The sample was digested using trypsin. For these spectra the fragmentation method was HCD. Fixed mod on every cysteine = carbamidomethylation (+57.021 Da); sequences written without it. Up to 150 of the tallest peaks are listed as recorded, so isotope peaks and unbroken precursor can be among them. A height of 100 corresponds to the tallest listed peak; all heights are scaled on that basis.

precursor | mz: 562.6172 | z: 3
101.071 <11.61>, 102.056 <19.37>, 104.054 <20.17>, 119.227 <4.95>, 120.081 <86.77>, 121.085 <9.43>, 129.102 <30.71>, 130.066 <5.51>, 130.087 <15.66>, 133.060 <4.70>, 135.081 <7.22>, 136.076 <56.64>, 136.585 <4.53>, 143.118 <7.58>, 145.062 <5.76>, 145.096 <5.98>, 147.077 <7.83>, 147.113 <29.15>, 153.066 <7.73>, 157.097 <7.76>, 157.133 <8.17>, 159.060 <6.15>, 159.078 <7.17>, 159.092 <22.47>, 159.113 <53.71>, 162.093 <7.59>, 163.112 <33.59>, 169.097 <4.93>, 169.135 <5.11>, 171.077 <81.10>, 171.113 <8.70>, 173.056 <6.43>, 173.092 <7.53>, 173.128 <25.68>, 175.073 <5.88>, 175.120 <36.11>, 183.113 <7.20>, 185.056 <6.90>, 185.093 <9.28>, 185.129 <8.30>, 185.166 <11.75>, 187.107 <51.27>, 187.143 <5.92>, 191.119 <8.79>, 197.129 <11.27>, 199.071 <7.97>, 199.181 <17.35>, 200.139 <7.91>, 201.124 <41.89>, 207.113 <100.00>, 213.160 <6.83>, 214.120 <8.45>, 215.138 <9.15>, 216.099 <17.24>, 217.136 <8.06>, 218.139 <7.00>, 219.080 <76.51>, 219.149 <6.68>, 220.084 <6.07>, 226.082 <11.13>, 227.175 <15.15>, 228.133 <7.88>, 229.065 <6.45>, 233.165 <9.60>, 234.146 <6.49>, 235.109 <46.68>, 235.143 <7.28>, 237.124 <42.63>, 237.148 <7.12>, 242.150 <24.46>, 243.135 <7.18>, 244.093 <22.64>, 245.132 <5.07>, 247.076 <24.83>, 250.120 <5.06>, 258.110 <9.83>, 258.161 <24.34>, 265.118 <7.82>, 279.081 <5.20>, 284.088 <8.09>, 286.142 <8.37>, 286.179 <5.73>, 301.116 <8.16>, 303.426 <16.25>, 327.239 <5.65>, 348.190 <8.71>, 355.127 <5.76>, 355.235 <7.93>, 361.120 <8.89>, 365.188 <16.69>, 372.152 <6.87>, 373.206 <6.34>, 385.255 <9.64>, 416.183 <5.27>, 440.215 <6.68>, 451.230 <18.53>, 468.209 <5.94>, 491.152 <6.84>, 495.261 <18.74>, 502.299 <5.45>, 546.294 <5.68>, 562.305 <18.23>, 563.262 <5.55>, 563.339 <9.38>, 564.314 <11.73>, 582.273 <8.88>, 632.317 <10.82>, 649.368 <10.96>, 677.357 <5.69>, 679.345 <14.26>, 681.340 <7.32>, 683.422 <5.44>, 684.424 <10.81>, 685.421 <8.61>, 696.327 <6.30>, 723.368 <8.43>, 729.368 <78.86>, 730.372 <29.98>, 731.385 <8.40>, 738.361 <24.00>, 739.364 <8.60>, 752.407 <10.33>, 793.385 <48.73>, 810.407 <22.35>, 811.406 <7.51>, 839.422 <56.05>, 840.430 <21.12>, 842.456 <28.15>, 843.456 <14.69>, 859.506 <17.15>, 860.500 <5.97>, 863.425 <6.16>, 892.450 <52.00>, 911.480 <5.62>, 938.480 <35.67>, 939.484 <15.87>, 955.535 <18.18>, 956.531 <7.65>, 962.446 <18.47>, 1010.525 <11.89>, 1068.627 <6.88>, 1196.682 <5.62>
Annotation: 147.113 y1, 234.146 y2, 348.190 y3, 495.261 y4, 632.317 y5, 729.368 y6, 365.188 y6²⁺, 842.456 y7, 955.535 y8, 1068.627 y9, 1196.682 y11, 247.076 b2, 361.120 b3, 129.102 y1-H2O, 130.087 y1-NH3, 229.065 b2-H2O, 219.080 a2, 242.150 int GAL, 258.110 int EGA, 301.116 int NEG, 355.235 int GALL, 372.152 int NEGA, 102.056 immonium E, 104.054 immonium M, 120.081 immonium F, 121.085 immonium F M+1, 220.084 a2 M+1, 730.372 y6 M+1, 843.456 y7 M+1, 956.531 y8 M+1
Matches:
- DMNEGALLLPHFNSK	confident, 99%
Mods: none
Elemental formula: C74H116N20O23S
Mass error: +3.2 ppm
Matched intensity: 28%
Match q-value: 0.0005
Observed mass: 1684.830 Da
Residues whose order the peaks leave open: D1-M2, G5-A6